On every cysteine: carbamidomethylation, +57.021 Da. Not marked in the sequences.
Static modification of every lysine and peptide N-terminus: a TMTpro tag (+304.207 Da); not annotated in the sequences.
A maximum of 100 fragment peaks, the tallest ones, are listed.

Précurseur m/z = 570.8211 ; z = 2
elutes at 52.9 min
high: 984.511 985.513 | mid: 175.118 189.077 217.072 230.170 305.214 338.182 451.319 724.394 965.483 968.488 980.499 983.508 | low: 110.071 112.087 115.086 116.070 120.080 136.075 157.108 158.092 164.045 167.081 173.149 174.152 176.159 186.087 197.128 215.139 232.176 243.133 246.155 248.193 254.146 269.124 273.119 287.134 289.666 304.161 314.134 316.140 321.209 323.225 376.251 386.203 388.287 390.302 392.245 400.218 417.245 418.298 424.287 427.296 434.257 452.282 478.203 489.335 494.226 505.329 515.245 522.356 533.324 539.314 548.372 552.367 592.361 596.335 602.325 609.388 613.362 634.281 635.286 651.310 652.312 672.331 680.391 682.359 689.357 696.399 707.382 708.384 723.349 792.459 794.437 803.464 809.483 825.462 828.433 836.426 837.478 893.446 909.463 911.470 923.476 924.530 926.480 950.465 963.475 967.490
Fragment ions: 175.118 (y1); 304.161 (y2); 417.245 (y3); 602.325 (y5); 689.357 (y6); 452.282 (b1); 539.314 (b2); 596.335 (b3); 724.394 (b4); 837.478 (b5); 157.108 (y1-H2O); 158.092 (y1-NH3); 287.134 (y2-NH3); 400.218 (y3-NH3); 672.331 (y6-NH3); 424.287 (a1); 696.399 (a4); 809.483 (a5); 112.087 (R-NH3 immonium); 120.080 (F immonium); 305.214 (cleaved tag)
Assignment: FSGQIER
Est. probability: 0.99
Mods: only the fixed ones
Monoisotopic mass: 1139.6260 Da
Error: +1.5 ppm
Bonds covered: 6 of 6
Residues whose order the peaks leave open: none

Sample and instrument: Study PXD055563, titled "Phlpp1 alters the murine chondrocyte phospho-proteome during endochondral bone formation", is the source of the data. The sample derives from Mus musculus. The sample: material: chondrocytes; extract: total protein (unenriched); fraction: 02. Digested with trypsin. MS instrument: Orbitrap Fusion Lumos.